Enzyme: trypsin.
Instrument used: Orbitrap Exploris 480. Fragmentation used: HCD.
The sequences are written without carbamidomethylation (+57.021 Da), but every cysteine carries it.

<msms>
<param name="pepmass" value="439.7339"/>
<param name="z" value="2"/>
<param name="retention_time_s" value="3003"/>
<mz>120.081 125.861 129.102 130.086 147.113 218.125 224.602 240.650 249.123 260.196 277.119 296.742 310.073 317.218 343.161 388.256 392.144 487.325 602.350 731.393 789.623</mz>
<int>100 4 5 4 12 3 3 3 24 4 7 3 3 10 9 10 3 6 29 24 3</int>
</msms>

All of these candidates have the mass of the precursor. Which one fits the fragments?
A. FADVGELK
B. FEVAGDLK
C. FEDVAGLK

Final answer: C, FEDVAGLK. Matched b and y ions per candidate: 3 for A, 5 for B and 9 for C.

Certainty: 99%
Peak annotations: {"120.08": "imm F", "129.10": "y1-H2O+", "130.09": "y1-NH3+", "147.11": "y1+", "249.12": "a2+", "260.20": "y2+", "277.12": "b2+", "317.22": "y3+", "343.16": "int(DVAG)", "388.26": "y4+", "392.14": "b3+", "487.33": "y5+", "602.35": "y6+", "731.39": "y7+"}